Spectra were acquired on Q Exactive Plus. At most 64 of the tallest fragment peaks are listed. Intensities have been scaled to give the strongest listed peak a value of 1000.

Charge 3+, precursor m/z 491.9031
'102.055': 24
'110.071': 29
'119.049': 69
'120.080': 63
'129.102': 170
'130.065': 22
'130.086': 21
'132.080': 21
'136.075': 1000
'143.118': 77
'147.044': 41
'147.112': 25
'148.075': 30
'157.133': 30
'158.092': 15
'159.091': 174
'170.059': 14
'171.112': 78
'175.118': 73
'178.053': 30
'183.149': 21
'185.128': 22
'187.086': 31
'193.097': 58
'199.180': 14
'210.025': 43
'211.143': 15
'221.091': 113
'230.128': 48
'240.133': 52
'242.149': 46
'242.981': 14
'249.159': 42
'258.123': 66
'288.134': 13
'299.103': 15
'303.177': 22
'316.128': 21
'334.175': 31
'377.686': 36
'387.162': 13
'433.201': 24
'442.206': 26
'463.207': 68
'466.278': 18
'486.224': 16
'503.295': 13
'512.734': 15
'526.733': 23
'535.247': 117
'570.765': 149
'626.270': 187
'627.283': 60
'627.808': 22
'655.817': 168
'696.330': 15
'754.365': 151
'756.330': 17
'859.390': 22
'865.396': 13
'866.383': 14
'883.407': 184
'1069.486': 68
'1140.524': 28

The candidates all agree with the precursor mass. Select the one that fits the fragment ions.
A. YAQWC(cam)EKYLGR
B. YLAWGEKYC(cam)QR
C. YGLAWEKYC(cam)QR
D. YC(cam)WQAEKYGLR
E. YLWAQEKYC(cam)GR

C, sequence YGLAWEKYC(cam)QR. The counts of b and y ions that match are 2 for A, 9 for B, 15 for C, 2 for D and 2 for E.

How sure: 99%
Assigned peaks: imm(E) = 102.055 | imm(Y) = 136.075 | internal GL-28 = 143.118 | internal LA-28 = 157.133 | y1-17 = 158.092 | imm(W) = 159.091 | internal GL = 171.112 | y1 = 175.118 | internal LA = 185.128 | a2 = 193.097 | b2 = 221.091 | internal AW-28 = 230.128 | internal GLA = 242.149 | internal AW = 258.123 | internal WE-28 = 288.134 | y2 = 303.177 | internal WE = 316.128 | b3 = 334.175 | y5^2 = 377.686 | internal AWE = 387.162 | y6-18^2 = 433.201 | y6^2 = 442.206 | y3 = 463.207 | parent-17^3 = 486.224 | y7-17^2 = 526.733 | y7^2 = 535.247 | y8^2 = 570.765 | y4 = 626.270 | y4+i = 627.283 | y10^2 = 655.817 | y5 = 754.365 | y6-18 = 865.396 | y6-17 = 866.383 | y6 = 883.407 | y7 = 1069.486 | y8 = 1140.524